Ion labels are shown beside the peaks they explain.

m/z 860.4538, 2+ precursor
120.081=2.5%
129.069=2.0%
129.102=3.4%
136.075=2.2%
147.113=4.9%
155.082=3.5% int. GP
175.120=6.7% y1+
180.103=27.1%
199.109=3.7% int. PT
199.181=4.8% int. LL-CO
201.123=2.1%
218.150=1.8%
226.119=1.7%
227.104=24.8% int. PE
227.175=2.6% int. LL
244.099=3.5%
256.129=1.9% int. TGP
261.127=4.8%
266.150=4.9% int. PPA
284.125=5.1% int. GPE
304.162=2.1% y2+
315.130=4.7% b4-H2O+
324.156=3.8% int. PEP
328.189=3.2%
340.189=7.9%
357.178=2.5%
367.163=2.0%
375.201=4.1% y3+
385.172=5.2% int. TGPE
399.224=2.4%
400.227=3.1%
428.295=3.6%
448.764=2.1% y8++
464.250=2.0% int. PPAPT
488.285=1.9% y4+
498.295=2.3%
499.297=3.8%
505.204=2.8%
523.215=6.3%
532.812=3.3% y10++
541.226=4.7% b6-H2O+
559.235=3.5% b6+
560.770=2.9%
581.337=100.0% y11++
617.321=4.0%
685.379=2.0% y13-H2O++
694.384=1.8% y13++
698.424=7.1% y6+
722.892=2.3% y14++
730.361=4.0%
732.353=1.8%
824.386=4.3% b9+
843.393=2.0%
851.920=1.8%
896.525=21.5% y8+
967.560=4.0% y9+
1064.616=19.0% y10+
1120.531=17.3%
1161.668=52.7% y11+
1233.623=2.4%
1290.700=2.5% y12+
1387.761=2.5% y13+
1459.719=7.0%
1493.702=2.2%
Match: SSTGPEPPAPTPLLAER
Confidence in the match: almost certain, 99%
Error: +5.3 ppm
Share of listed intensity explained: 69%
Bonds covered: 12 of 16
Source protein: Serine/arginine repetitive matrix protein 2 (SRRM2, Q9UQ35)
Location: 357-373
Taxon: Homo sapiens
Neutral mass: 1718.893 Da
Residues the ladder does not order: S1-T3, P10-T11, P12-L13

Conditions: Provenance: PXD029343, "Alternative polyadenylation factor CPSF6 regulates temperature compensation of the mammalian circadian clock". In terms of species, the sample is from Homo sapiens. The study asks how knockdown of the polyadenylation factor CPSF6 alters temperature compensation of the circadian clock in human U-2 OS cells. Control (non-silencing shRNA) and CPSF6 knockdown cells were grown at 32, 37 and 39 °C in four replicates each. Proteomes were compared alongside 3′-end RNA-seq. Experimental condition: strain: U-2 OS; material: cells. The proteins were cleaved with trypsin. Spectra from Q Exactive HF, fragmentation method HCD.